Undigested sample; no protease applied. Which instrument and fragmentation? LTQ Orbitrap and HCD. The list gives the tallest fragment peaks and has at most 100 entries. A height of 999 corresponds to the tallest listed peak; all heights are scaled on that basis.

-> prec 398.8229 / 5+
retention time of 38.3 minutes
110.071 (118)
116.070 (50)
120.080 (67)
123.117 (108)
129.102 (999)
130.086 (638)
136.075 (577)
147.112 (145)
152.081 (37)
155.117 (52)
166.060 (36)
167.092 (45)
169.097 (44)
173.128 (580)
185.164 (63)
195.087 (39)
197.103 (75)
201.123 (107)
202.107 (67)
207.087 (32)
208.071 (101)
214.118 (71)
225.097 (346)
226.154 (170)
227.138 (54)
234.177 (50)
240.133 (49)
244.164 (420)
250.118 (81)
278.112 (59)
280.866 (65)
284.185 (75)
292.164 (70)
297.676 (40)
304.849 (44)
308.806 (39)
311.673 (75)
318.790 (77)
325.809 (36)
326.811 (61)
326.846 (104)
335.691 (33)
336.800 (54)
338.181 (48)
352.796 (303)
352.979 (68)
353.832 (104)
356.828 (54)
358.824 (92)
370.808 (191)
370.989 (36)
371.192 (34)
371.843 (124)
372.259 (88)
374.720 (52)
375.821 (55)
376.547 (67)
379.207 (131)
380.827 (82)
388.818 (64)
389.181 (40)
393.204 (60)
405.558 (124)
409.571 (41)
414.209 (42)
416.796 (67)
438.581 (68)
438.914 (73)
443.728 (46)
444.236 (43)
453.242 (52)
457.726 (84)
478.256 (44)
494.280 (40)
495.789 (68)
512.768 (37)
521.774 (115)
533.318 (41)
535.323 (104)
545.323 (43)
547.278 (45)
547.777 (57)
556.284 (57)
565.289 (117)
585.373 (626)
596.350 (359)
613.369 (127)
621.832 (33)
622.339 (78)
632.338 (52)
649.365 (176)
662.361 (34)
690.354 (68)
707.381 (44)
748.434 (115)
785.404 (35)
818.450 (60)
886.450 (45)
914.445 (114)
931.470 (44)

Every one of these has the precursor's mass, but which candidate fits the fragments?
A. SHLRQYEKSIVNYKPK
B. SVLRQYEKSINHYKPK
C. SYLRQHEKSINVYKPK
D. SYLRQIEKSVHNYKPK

A, namely SHLRQYEKSIVNYKPK. Matched b and y ion counts: 19 for A, 5 for B, 13 for C and 5 for D.

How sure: 0.99
Identified fragments:
y1 147.112
y2 244.164
y3 372.259
y4 535.323
y5 649.365
y6 748.434
y6²⁺ 374.720
b2 225.097
b3 338.181
b4 494.280
b5 622.339
b5²⁺ 311.673
b6 785.404
b6²⁺ 393.204
b7 914.445
b7²⁺ 457.726
b8²⁺ 521.774
b9²⁺ 565.289
b10²⁺ 621.832
y1-H2O 129.102
y1-NH3 130.086
y2-H2O 226.154
y2-NH3 227.138
y5-NH3 632.338
y13-NH3²⁺ 818.450
b2-H2O 207.087
b8-H2O²⁺ 512.768
b9-H2O²⁺ 556.284
b11-H2O²⁺ 662.361
a2 197.103
a7 886.450
imm(H) 110.071
imm(Y) 136.075